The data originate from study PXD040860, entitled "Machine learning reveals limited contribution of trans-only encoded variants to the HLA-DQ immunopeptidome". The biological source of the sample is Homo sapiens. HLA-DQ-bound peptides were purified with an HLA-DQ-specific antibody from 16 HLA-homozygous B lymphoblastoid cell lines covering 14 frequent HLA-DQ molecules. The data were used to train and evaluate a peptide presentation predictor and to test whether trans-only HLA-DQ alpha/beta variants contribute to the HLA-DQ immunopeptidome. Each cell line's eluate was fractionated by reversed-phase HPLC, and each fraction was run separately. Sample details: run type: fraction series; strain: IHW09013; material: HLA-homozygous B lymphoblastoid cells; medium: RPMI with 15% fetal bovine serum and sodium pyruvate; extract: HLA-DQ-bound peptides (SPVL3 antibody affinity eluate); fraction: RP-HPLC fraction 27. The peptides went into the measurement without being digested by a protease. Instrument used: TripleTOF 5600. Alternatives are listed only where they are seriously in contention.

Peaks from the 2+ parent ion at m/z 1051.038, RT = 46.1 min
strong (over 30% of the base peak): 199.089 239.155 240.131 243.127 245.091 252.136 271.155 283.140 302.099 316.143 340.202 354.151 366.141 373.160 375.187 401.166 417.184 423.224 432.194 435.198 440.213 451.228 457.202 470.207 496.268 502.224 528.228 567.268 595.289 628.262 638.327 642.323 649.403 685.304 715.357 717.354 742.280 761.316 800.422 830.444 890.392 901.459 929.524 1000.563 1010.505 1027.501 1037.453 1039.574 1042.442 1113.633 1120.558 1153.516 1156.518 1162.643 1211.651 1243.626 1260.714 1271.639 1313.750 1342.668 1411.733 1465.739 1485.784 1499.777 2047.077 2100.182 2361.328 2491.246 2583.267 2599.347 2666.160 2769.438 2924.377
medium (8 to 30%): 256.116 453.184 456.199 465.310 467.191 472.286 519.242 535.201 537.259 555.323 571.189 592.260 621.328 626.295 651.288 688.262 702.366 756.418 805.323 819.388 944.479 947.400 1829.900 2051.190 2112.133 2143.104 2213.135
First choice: GEDVTPQNFLAVLRGDAEAV
Certainty: 90%
Elemental formula: C91H145N25O32
Calculated mass: 2100.0487 Da
Explained intensity: 20%
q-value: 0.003
Neutral mass: 2100.061 Da
Peaks accounted for:
y7	717.35
y8	830.44
y9	929.52
y10	1000.56
y11	1113.63
y12	1260.71
y15^2+	800.42
b3	302.10
b4	401.17
b5	502.22
b12	1271.64
y14-17	1485.78
a12	1243.63